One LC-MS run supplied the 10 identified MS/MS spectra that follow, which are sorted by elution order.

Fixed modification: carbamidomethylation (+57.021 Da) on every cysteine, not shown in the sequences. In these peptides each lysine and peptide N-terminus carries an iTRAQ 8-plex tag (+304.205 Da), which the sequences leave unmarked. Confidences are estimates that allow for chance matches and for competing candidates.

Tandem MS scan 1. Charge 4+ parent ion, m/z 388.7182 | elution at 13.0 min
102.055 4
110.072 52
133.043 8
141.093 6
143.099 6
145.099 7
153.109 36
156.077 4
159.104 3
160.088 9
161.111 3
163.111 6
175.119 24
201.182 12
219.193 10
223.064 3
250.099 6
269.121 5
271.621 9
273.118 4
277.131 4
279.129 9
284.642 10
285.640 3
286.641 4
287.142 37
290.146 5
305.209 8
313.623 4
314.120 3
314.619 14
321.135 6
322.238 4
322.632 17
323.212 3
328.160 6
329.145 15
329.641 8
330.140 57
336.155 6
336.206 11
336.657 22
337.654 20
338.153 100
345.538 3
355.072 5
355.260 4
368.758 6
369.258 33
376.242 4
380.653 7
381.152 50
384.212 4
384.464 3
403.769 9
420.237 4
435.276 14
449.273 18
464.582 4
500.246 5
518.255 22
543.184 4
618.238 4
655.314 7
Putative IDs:
* KCHEVDR - 0.98
Mods: only the fixed ones; Formula: C51[13C]14H110N20[15N]2O19S; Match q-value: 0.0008
Annotated peaks:
175.119	y1
290.146	y2
518.255	y4
655.314	y5
328.160	y5++
369.258	b1++
449.273	b2++
345.538	b3+++
273.118	y2-NH3
500.246	y4-H2O
384.212	p-H2O++++
384.464	p-NH3++++
102.055	imm. E
110.072	imm. H
133.043	imm. C(cam)
305.209	whole tag

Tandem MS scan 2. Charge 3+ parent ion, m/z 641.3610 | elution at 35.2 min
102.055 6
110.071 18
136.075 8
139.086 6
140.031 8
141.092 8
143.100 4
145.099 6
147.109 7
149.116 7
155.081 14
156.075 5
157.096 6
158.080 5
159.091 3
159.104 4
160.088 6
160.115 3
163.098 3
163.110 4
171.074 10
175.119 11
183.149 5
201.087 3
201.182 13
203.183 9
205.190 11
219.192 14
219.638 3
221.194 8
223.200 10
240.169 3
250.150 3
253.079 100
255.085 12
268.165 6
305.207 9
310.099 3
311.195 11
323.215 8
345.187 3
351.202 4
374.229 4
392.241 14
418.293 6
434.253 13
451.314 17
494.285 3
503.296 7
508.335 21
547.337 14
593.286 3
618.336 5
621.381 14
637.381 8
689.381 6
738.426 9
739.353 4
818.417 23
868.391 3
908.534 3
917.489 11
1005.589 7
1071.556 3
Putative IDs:
* SPEAEVPGLTEGK - 0.99
Mods: only the fixed ones; Formula: C70[13C]14H140N20[15N]2O28; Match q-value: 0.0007
Annotated peaks:
451.314	y1
508.335	y2
637.381	y3
738.426	y4
908.534	y6
1005.589	y7
503.296	y7++
392.241	b1
618.336	b3
689.381	b4
818.417	b5
917.489	b6
1071.556	b8
494.285	y7-H2O++
268.165	int(PGL)
102.055	imm. E

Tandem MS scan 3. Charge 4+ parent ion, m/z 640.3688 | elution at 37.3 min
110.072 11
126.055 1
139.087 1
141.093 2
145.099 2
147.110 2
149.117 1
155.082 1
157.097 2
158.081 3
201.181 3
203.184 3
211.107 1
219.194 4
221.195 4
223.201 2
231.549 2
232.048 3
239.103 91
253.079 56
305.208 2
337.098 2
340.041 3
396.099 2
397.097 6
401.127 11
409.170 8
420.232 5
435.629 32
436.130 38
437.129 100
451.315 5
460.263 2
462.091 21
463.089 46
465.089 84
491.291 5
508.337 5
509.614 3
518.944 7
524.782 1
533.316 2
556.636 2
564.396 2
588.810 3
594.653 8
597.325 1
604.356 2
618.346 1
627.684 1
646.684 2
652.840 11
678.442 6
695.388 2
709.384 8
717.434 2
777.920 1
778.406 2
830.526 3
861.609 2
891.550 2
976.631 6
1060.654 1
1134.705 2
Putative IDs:
* RSELEEQQLHLNVGLGK - 0.90
Mods: only the fixed ones; Formula: C97[13C]14H188N32[15N]2O34; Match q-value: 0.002
Annotated peaks:
451.315	y1
508.337	y2
678.442	y4
891.550	y6
460.263	b5++
524.782	b6++
588.810	b7++
652.840	b8++
709.384	b9++
777.920	b10++
518.944	b10+++
556.636	b11+++
594.653	b12+++
627.684	b13+++
646.684	b14+++
110.072	imm. H

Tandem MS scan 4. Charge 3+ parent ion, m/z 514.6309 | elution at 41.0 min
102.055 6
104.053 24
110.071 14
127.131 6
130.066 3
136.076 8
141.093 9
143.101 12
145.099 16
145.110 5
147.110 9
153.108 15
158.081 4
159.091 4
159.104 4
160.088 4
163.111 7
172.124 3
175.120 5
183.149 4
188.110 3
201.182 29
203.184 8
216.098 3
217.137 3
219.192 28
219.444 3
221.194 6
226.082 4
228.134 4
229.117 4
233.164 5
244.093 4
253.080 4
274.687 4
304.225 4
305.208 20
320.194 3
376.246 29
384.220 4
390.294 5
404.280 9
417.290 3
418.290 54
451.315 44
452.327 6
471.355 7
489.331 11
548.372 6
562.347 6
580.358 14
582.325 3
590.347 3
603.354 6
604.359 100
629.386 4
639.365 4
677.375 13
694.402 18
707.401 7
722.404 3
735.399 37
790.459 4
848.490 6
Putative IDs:
* ALDMLNEK - 0.99
Mods: only the fixed ones; Formula: C53[13C]14H116N16[15N]2O20S; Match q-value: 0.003
Annotated peaks:
451.315	y1
580.358	y2
694.402	y3
376.246	b1
489.331	b2
604.359	b3
735.399	b4
848.490	b5
562.347	y2-H2O
677.375	y3-NH3
790.459	y4-NH3
707.401	a4
216.098	int(NE-CO)
226.082	int(NE-H2O)
228.134	int(LN)
229.117	int(LD)
244.093	int(NE)
102.055	imm. E
104.053	imm. M

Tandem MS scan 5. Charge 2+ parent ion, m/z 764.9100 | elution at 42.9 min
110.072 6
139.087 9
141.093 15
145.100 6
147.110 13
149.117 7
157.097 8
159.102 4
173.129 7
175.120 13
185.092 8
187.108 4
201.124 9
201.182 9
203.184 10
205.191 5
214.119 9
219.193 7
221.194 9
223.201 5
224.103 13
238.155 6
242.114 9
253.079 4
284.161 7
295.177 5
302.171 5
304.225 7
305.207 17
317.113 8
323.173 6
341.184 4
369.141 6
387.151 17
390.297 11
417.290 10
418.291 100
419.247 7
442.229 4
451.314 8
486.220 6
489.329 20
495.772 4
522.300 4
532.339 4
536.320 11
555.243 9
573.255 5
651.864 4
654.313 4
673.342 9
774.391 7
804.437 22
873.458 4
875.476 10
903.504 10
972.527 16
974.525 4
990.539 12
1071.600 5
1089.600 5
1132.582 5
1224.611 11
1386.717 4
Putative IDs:
* NLVCSDLFTR - 0.90
Mods: only the fixed ones; Formula: C59[13C]7H109N18[15N]O20S; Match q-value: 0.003
Annotated peaks:
175.120	y1
536.320	y4
419.247	b1
532.339	b2

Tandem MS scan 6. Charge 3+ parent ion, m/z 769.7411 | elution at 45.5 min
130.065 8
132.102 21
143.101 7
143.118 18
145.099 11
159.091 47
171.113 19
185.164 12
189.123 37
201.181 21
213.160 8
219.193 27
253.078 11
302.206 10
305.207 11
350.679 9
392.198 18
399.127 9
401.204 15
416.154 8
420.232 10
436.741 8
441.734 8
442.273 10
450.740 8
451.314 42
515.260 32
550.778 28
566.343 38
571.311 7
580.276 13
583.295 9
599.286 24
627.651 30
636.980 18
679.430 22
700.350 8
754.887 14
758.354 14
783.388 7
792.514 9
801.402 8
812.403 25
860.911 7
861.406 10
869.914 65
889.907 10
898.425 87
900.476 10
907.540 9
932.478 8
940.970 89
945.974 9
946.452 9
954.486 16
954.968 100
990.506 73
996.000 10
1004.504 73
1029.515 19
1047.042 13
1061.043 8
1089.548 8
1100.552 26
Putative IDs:
* HEETVEAWNDLLDK - 0.99
Mods: only the fixed ones; Formula: C88[13C]14H159N25[15N]2O33; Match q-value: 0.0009
Annotated peaks:
451.314	y1
566.343	y2
679.430	y3
792.514	y4
907.540	y5
442.273	b1
571.311	b2
700.350	b3
350.679	b3++
801.402	b4
401.204	b4++
900.476	b5
450.740	b5++
1029.515	b6
515.260	b6++
1100.552	b7
550.778	b7++
758.354	b10++
783.388	b4-H2O
392.198	b4-H2O++
441.734	b5-H2O++
416.154	int(WND)
159.091	imm. W

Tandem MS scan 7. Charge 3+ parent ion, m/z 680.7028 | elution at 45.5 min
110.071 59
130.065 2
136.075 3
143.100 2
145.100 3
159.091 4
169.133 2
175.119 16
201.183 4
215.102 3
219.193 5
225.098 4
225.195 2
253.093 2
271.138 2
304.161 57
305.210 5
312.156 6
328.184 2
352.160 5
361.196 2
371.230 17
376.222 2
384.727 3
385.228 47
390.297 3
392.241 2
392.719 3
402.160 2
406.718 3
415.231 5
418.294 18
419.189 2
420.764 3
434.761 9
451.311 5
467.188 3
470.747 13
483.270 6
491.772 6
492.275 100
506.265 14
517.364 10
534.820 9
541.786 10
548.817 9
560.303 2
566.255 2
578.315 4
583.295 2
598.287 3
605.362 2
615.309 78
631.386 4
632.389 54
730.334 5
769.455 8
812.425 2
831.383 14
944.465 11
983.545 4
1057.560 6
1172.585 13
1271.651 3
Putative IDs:
* IVDHVDILTDPVDER - 0.99
Mods: only the fixed ones; Formula: C82[13C]7H146N23[15N]O30; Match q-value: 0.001
Annotated peaks:
175.119	y1
304.161	y2
419.189	y3
615.309	y5
730.334	y6
831.383	y7
944.465	y8
1057.560	y9
1172.585	y10
1271.651	y11
418.294	b1
517.364	b2
632.389	b3
769.455	b4
385.228	b4++
434.761	b5++
983.545	b6
492.275	b6++
548.817	b7++
605.362	b8++
402.160	y3-NH3
598.287	y5-NH3
376.222	b4-H2O++
483.270	b6-H2O++
390.297	a1
215.102	int(VD)
225.098	int(DH-CO)
253.093	int(DH)
312.156	int(DPV)
328.184	int(VDI)
352.160	int(VDH)
467.188	int(DHVD)
110.071	imm. H
305.210	whole tag

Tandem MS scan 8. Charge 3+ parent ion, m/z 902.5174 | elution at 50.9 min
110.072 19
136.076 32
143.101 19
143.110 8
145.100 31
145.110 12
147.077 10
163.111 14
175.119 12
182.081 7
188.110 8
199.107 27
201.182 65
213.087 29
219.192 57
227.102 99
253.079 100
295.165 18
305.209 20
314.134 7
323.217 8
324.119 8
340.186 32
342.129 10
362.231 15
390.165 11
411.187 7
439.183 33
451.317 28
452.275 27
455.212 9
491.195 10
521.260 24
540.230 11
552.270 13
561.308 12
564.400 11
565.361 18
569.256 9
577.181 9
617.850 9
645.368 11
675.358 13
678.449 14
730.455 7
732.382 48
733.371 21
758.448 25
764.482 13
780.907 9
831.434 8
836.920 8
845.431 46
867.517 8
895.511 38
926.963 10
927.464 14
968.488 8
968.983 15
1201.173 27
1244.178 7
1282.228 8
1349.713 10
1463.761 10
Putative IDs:
* FLIEEDEESLKAELK - 0.90
Mods: only the fixed ones; Formula: C101[13C]21H201N26[15N]3O38; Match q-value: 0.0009
Annotated peaks:
451.317	y1
564.400	y2
764.482	y4
452.275	b1
565.361	b2
678.449	b3
305.209	whole tag

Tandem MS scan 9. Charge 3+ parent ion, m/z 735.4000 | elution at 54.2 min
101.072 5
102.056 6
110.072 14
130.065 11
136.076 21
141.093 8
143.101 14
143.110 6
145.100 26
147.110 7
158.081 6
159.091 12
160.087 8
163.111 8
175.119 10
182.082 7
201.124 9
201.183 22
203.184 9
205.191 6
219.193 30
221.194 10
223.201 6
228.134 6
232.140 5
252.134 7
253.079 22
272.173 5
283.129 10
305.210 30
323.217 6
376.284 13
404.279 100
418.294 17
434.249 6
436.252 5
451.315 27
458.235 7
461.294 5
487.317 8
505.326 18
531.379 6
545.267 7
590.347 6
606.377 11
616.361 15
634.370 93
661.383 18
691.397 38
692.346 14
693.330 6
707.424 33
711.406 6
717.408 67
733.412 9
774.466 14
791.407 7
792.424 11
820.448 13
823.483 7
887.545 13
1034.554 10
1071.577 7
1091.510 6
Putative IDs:
* MIQDIEFAQIEMK - 0.90
Mods: only the fixed ones; Formula: C84[13C]14H162N22[15N]2O28S2; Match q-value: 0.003
Annotated peaks:
451.315	y1
711.406	y3
436.252	b1
792.424	b4
1034.554	b6
101.072	imm. Q
102.056	imm. E

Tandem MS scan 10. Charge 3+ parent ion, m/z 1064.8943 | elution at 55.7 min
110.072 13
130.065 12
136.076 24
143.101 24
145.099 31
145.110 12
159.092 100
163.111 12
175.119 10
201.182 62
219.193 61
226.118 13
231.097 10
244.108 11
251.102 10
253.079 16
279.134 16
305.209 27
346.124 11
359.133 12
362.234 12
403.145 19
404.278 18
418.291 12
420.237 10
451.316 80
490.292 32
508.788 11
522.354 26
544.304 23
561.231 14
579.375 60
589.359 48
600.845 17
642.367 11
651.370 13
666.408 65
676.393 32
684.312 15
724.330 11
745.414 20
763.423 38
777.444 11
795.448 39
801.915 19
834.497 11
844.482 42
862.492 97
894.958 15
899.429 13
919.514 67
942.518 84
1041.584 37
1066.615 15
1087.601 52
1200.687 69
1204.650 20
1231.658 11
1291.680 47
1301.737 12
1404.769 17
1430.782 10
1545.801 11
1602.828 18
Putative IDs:
* GQVSSVGPAITEDGWLSYVFESGAK - 0.99
Mods: only the fixed ones; Formula: C130[13C]14H222N34[15N]2O45; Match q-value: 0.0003
Annotated peaks:
451.316	y1
522.354	y2
579.375	y3
666.408	y4
795.448	y5
942.518	y6
1041.584	y7
1204.650	y8
1291.680	y9
1404.769	y10
362.234	b1
490.292	b2
589.359	b3
676.393	b4
763.423	b5
862.492	b6
919.514	b7
1087.601	b9
1200.687	b10
1301.737	b11
1430.782	b12
1545.801	b13
1602.828	b14
777.444	y5-H2O
745.414	b5-H2O
844.482	b6-H2O
834.497	a6
226.118	int(GPA)
231.097	int(TE)
244.108	int(GW)
251.102	int(SY)
346.124	int(TED)
359.133	int(DGW)
403.145	int(TEDG)
136.076	imm. Y
159.092	imm. W

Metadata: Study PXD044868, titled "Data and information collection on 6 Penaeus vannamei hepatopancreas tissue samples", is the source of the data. Organism: Penaeus vannamei. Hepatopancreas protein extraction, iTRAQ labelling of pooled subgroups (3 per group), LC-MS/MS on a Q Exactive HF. Recorded for this sample: material: hepatopancreas; treatment: white spot syndrome virus infection; time: 12 h post infection. Digestion protease: trypsin. The spectra were recorded on Q Exactive HF.